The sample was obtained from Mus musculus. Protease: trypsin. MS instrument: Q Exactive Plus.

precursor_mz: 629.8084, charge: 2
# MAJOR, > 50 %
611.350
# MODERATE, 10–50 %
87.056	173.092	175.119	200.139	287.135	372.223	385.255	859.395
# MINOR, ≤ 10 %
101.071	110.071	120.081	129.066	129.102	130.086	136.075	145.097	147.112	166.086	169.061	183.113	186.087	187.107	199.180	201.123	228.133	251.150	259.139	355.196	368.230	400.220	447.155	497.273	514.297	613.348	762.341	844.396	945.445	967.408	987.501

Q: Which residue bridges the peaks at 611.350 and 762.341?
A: The observed gap, 150.991, agrees with the residue mass of cysteine (C) with trioxidation, 150.994.

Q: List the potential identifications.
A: TANIPC[Trioxidation]PEPIR
Certainty: 90%
Other candidates: none found

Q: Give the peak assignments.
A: {"N immonium": 87.056, "a2": 145.097, "b2": 173.092, "y1": 175.119, "int AN": 186.087, "int NI-CO": 200.139, "int NI": 228.133, "a3": 259.139, "b3": 287.135, "y3-NH3": 368.230, "a4": 372.223, "y3": 385.255, "b4": 400.220, "b5": 497.273, "y4": 514.297, "y5": 611.350, "y6": 762.341, "y7": 859.395}

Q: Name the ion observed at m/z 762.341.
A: For m/z 762.341, the assignment is y6: the last 6 residues (CPEPIR), charge 1+.